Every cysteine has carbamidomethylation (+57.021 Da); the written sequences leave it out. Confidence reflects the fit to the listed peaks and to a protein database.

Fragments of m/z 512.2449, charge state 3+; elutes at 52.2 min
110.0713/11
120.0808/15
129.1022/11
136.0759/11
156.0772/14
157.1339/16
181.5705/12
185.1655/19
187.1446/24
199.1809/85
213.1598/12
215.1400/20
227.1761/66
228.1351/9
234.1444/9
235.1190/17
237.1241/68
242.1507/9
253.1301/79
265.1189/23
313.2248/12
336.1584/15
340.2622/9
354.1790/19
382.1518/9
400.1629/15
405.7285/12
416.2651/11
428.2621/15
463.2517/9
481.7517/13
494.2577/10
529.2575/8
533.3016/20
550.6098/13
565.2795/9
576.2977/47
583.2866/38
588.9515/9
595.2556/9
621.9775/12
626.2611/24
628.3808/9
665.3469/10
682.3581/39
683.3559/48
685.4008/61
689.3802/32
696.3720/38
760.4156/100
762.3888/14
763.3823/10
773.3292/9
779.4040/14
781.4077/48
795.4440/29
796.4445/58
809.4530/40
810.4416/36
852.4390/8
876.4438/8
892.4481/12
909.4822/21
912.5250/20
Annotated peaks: 234.1444 -> y(2) +SK | 533.3016 -> y(5) +EAV | 762.3888 -> y(7) +TQ | 909.4822 -> y(8) +F | 400.1629 -> b(3) +HFD | 626.2611 -> b(5) +PE | 773.3292 -> b(6) +F | 129.1022 -> y(1)-H2O | 892.4481 -> y(8)-NH3 | 382.1518 -> b(3)-H2O | 110.0713 -> imm H | 120.0808 -> imm F
Possible identities: {"HFDPEFTQEAVSK": "fairly confident, 90%"}
Mods: none | Molecular formula: C69H99N17O23 | Calculated monoisotopic mass: 1533.7100 Da | Protein: Serine/threonine-protein kinase Sgk2 (SGK2, Q9HBY8) | Taxon: Homo sapiens

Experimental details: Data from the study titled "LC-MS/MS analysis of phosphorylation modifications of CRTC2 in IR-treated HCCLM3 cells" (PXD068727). The origin of the sample is Homo sapiens. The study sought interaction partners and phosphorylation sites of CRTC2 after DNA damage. Experimental condition: strain: HCCLM3; material: cells; treatment: ionizing irradiation; extract: CRTC2 pull-down, tryptic digest. The proteins underwent trypsin digestion. Spectra were acquired by HCD fragmentation; the instrument was Orbitrap Eclipse.